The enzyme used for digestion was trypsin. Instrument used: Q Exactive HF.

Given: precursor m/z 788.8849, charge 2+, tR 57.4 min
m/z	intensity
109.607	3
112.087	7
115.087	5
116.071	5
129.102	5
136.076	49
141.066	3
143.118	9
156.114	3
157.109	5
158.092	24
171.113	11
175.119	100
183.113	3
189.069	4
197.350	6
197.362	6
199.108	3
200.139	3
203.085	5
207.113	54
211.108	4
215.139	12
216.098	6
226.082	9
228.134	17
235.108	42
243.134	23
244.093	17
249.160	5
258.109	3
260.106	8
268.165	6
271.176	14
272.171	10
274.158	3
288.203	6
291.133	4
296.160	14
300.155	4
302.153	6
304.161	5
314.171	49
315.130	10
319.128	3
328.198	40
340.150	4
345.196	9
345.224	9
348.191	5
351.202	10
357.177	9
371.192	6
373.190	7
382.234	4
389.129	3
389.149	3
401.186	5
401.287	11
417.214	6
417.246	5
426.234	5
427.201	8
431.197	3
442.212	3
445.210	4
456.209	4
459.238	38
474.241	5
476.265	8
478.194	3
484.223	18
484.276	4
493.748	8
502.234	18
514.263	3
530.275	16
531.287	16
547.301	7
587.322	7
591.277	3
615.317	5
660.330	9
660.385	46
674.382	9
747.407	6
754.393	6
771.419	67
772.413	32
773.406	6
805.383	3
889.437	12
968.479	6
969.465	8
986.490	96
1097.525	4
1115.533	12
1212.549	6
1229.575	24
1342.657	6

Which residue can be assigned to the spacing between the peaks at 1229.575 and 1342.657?
Difference 113.082, in line with leucine or isoleucine (L/I) (residue mass 113.084).

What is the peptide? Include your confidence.
1) AYINEPTQENLER, secure

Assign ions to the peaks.
175.119	y_1
304.161	y_2
417.246	y_3
531.287	y_4
660.330	y_5
889.437	y_7
986.490	y_8
493.748	y_8^2
1115.533	y_9
1229.575	y_10
1342.657	y_11
235.108	b_2
348.191	b_3
591.277	b_5
157.109	y_1-H2O
158.092	y_1-NH3
514.263	y_4-NH3
968.479	y_8-H2O
969.465	y_8-NH3
1097.525	y_9-H2O
1212.549	y_10-NH3
445.210	b_4-NH3
207.113	a_2
357.177	internal-INE
456.209	internal-EPTQ
112.087	immonium R-NH3
136.076	immonium Y

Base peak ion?
It is y_1 at m/z 175.119: the last residue (R), charge 1+.